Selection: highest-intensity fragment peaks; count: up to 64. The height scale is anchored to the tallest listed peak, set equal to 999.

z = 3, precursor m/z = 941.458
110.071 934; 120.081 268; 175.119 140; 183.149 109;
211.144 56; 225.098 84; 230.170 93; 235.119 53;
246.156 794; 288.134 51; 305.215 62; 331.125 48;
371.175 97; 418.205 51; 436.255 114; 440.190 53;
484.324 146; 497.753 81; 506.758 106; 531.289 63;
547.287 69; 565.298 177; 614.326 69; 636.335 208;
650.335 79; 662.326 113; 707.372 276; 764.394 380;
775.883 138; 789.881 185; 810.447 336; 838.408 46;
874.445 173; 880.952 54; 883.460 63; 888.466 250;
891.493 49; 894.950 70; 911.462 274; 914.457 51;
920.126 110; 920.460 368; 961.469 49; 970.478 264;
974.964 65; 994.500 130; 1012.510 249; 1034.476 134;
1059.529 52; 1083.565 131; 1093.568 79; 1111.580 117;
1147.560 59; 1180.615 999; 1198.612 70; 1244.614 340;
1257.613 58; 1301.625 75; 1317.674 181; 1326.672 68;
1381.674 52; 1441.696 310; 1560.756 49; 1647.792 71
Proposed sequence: [+304.2071]-MEAAGFTVSGADHPIC[+57.0215]PVM[+15.9949]LGDAR [very high]
Modifications: a TMTpro tag on the N-terminus, carbamidomethylation on C16 and oxidation on M19
Monoisotopic mass: 2821.3522 Da
Cleavages seen: 19 of 23
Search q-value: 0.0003
Identified fragments: 175.12 -> y(1), 246.16 -> y(2), 418.21 -> y(4), 531.29 -> y(5), 874.45 -> y(8), 1034.48 -> y(9), 1147.56 -> y(10), 1244.61 -> y(11), 1381.67 -> y(12), 436.26 -> b(1), 565.30 -> b(2), 636.34 -> b(3), 707.37 -> b(4), 764.39 -> b(5), 911.46 -> b(6), 1012.51 -> b(7), 1111.58 -> b(8), 1198.61 -> b(9), 1326.67 -> b(11), 1441.70 -> b(12), 789.88 -> b(13)²⁺, 838.41 -> b(14)²⁺, 894.95 -> b(15)²⁺, 974.96 -> b(16)²⁺, 614.33 -> y(6)-CH4SO, 810.45 -> y(8)-CH4SO, 970.48 -> y(9)-CH4SO, 1083.57 -> y(10)-CH4SO, 1180.62 -> y(11)-CH4SO, 1317.67 -> y(12)-CH4SO, 1647.79 -> y(16)-CH4SO, 547.29 -> b(2)-H2O, 994.50 -> b(7)-H2O, 1093.57 -> b(8)-H2O, 1560.76 -> b(13)-H2O, 920.13 -> precursor-CH4SO³⁺, 183.15 -> int. PI-CO, 211.14 -> int. PI, 235.12 -> int. HP, 331.13 -> int. SGAD, 371.18 -> int. PIC[+57.0215], 110.07 -> imm. H, 120.08 -> imm. F, 305.22 -> cleaved tag

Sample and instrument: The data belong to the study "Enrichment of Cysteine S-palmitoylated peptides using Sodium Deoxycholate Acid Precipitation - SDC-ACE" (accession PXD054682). Species listed for the study: Acyrthosiphon pisum and Mus musculus. Sample conditions: material: tissue membrane protein fraction (pooled TMT mix of six tissues); tmt channels: kidney, heart, brain, liver, brown adipose tissue, white adipose tissue (2 replicates each), tissue mixture; extract: SDC-ACE enriched de-palmitoylated peptides; method: TMTpro labelling, high pH RP fractionation, Orbitrap Exploris 480, HCD; fraction: high pH fraction 05. The digestion used trypsin. Peptide fragmentation: HCD.